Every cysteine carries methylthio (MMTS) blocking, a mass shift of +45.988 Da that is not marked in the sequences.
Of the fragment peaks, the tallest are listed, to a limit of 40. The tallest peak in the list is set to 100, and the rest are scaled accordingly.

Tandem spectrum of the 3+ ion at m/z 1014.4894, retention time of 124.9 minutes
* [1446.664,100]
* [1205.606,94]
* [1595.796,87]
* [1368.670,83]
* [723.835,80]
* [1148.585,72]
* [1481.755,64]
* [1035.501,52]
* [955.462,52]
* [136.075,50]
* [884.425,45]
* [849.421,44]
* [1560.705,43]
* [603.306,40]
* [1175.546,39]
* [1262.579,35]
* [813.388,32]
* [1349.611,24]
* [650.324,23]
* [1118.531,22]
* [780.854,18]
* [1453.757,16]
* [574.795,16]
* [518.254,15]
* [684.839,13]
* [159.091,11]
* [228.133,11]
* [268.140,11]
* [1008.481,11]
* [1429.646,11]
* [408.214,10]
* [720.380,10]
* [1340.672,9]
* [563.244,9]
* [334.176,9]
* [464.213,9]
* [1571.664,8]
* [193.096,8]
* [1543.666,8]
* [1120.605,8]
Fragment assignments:
268.140: b_2 +[Gln->pyro-Glu]-QR
720.380: b_7
849.421: b_8 +E
1035.501: b_9 +W
518.254: b_9(2+)
1148.585: b_10 +I
574.795: b_10(2+)
1205.606: b_11 +G
603.306: b_11(2+)
1008.481: p-H2O(3+)
136.075: immonium Y
159.091: immonium W
First choice: [Gln->pyro-Glu]-QRPGQGLEWIGRIAPGSGSTYYNEM[Oxidation]FK
P(correct): 55%
Precursor neutral mass: 3040.446 Da

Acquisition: Peptides were generated by digestion with trypsin. Measurements were performed with LTQ Orbitrap Elite as the instrument.